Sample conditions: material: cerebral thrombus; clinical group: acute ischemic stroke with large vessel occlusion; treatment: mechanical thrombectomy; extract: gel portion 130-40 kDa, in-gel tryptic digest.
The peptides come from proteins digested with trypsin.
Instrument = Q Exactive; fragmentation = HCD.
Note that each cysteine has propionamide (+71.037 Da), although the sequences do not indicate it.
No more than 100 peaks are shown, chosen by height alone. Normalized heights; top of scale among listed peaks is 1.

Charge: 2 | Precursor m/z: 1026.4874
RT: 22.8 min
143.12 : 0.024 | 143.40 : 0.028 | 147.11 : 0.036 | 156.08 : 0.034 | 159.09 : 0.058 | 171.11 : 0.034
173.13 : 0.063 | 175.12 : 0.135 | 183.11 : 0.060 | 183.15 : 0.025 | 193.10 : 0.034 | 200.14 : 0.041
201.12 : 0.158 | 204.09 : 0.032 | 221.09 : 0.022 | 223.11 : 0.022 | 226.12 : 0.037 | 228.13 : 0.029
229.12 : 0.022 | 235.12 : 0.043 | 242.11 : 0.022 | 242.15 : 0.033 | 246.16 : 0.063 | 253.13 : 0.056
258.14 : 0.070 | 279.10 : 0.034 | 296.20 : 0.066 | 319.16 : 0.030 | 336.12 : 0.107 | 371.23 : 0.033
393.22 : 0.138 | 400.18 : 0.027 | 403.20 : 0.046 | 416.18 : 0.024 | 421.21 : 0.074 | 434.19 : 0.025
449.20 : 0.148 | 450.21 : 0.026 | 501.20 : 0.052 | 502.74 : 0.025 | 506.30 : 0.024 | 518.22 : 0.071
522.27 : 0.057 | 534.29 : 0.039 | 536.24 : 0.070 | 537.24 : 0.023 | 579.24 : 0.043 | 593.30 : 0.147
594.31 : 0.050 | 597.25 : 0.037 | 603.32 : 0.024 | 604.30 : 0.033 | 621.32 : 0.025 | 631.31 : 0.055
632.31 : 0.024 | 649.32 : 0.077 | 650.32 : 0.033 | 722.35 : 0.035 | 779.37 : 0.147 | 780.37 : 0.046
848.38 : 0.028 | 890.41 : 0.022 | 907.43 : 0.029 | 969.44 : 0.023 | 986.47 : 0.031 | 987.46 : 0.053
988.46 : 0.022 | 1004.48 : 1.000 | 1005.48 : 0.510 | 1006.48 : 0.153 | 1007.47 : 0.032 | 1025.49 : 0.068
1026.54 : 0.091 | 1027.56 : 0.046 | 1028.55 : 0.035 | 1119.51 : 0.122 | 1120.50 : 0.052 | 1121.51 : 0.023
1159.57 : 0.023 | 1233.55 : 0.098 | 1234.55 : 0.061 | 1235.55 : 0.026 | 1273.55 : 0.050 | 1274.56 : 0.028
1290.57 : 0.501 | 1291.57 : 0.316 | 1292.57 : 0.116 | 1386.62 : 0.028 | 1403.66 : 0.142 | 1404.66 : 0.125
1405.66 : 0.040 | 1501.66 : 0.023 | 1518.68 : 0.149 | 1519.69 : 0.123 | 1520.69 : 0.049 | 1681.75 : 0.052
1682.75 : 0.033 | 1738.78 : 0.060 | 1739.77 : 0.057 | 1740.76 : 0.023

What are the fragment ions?
175.12 [y1 +R], 246.16 [y2 +A], 393.22 [y3 +F], 522.27 [y4 +E], 593.30 [y5 +A], 722.35 [y6 +E], 779.37 [y7 +G], 907.43 [y8 +Q], 1004.48 [y9 +P], 502.74 [y9^2+], 1119.51 [y10 +D], 1233.55 [y11 +N], 1290.57 [y12 +G], 1403.66 [y13 +I], 1518.68 [y14 +D], 1681.75 [y15 +Y], 1738.78 [y16 +G], 201.12 [b2 +IS], 371.23 [b4 +LG], 534.29 [b5 +Y], 649.32 [b6 +D], 890.41 [y8-NH3], 986.47 [y9-H2O], 1273.55 [y12-NH3], 1386.62 [y13-NH3], 1501.66 [y14-NH3], 183.11 [b2-H2O], 296.20 [b3-H2O], 631.31 [b6-H2O], 173.13 [a2], 506.30 [a5], 621.32 [a6], 143.12 [LG-CO internal], 171.11 [LG internal], 193.10 [GY-CO internal], 221.09 [GY internal], 226.12 [PQ internal], 229.12 [DI internal], 258.14 [SLG internal], 279.10 [YD internal], 336.12 [GYD internal], 400.18 [DIGN internal], 421.21 [SLGY internal], 449.20 [LGYD internal], 450.21 [LGYD internal isotope], 594.31 [y5 isotope], 632.31 [b6-H2O isotope], 650.32 [b6 isotope], 780.37 [y7 isotope], 1005.48 [y9 isotope], 1006.48 [y9 2nd isotope], 1120.50 [y10 isotope], 1121.51 [y10 2nd isotope], 1234.55 [y11 isotope], 1235.55 [y11 2nd isotope], 1274.56 [y12-NH3 isotope], 1291.57 [y12 isotope], 1292.57 [y12 2nd isotope], 1404.66 [y13 isotope], 1405.66 [y13 2nd isotope], 1519.69 [y14 isotope], 1520.69 [y14 2nd isotope], 1682.75 [y15 isotope], 1739.77 [y16 isotope], 1740.76 [y16 2nd isotope]

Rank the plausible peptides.
ISLGYDIGNDPQGEAEFAR
Confidence in the match: 99%

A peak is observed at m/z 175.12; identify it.
m/z: 175.12 | Ion: y1 | Description: the last residue (R), charge 1+

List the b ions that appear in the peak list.
b2, b4, b5 and b6.

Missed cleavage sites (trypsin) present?
No, none.